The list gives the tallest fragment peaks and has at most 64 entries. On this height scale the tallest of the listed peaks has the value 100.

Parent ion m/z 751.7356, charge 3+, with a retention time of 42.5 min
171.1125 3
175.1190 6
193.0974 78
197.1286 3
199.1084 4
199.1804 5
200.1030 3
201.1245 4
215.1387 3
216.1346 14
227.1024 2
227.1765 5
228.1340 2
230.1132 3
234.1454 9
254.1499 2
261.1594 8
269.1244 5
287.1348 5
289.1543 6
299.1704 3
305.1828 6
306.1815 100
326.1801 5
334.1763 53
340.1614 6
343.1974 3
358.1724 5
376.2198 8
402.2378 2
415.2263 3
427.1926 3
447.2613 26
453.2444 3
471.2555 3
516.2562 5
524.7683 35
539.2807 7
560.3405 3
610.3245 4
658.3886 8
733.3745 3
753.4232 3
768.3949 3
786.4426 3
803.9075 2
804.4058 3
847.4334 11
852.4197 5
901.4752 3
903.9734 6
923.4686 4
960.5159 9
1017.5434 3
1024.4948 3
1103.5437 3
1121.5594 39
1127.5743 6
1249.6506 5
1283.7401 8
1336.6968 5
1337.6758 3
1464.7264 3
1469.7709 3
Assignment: [Carbamidomethyl]-YLLISAAGASKPTAGNAAYAASK
Assignment confidence: likely, 70%
Other possibilities: none found
Precursor neutral mass: 2252.185 Da
Marked peaks:
171.1125 → PT-CO internal
193.0974 → a1
199.1084 → PT internal
199.1804 → LL-CO internal
200.1030 → AAG internal
201.1245 → IS internal
216.1346 → y2-H2O
227.1765 → LL internal
230.1132 → SAA internal
234.1454 → y2
287.1348 → SAAG internal
305.1828 → y3
306.1815 → a2
334.1763 → b2
343.1974 → ISAA internal
376.2198 → y4
447.2613 → b3
539.2807 → y5
560.3405 → b4
610.3245 → y6
768.3949 → y17²⁺
803.9075 → y18²⁺
804.4058 → y18²⁺ isotope
847.4334 → y19²⁺
852.4197 → y9
903.9734 → y20²⁺
923.4686 → y10
960.5159 → y21²⁺
1024.4948 → y11
1103.5437 → y12-H2O
1121.5594 → y12
1249.6506 → y13
1336.6968 → y14
1464.7264 → y16

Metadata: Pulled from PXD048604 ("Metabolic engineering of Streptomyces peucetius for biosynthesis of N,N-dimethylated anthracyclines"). The sample analysed here came from Streptomyces peucetius subsp. caesius. Proteins were digested with trypsin. For these measurements the instrument was Q Exactive HF and fragmentation was done by HCD.